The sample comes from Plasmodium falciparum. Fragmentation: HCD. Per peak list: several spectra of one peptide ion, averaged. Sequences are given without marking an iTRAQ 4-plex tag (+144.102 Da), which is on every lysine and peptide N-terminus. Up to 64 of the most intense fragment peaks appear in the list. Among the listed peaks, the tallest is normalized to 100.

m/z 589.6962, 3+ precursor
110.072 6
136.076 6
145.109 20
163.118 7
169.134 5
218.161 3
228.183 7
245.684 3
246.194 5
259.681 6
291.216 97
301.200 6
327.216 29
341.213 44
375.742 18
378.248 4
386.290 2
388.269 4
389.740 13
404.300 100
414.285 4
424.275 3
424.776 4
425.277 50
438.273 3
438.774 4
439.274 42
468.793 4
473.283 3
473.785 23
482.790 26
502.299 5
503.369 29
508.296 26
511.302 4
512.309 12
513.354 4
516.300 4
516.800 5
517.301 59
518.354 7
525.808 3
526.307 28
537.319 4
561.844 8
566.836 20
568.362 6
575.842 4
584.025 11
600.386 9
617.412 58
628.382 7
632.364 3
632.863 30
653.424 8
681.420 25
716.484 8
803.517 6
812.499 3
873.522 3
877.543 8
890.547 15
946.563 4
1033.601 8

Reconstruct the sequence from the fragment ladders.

The neutral mass of the precursor (m/z 589.6962, 3+) is 1766.067 Da.

y ladder as read from the C-terminus, with water plus a proton (19.018) as the base:
y1 291.216: +272.198 = K(+144.10)
y2 404.300: +113.084 = L/I
y3 503.369: +99.069 = V
y4 617.412: +114.043 = N
y5 716.484: +99.072 = V
y6 803.517: +87.033 = S
y7 890.547: +87.030 = S
Remaining mass between the last y ion and MH+: 876.53 = an unassigned stretch

Starting from a proton (1.007), the b series reads from the N-terminus:
b2 518.354: +517.347 = a gap, perhaps K(+144.10) + T, after taking off the terminal +144.10
b3 681.420: +163.066 = Y
b5 877.543: +196.123 = a gap, perhaps P + V

These steps get as far as <517.347>Y<196.123>SSVNVLK, leaving the gaps open. Mass does not tell L from I, so L stands for either.

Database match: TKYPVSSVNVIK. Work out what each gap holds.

The gap of 517.347 is (+144.10)-TK(+144.10), calculated 517.347.
The gap of 196.123 is PV, calculated 196.121.
The peptide's calculated mass is 1766.067 Da.

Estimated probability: 99%
Assignments: imm Y 136.076, whole tag 145.109, a1 218.161, b2 2+ 259.681, y1 291.216, b3 2+ 341.213, y2-H2O 386.290, b4 2+ 389.740, y2 404.300, b5 2+ 439.274, b6-H2O 2+ 473.785, b6 2+ 482.790, y3 503.369, b7-H2O 2+ 517.301, b2 518.354, b7 2+ 526.307, b8-H2O 2+ 566.836, b8 2+ 575.842, precursor-NH3 3+ 584.025, y4-NH3 600.386, y4 617.412, b9 2+ 632.863, a3 653.424, b3 681.420, y5 716.484, y6 803.517, y7-NH3 873.522, b5 877.543, y7 890.547, b6-H2O 946.563, b7-H2O 1033.601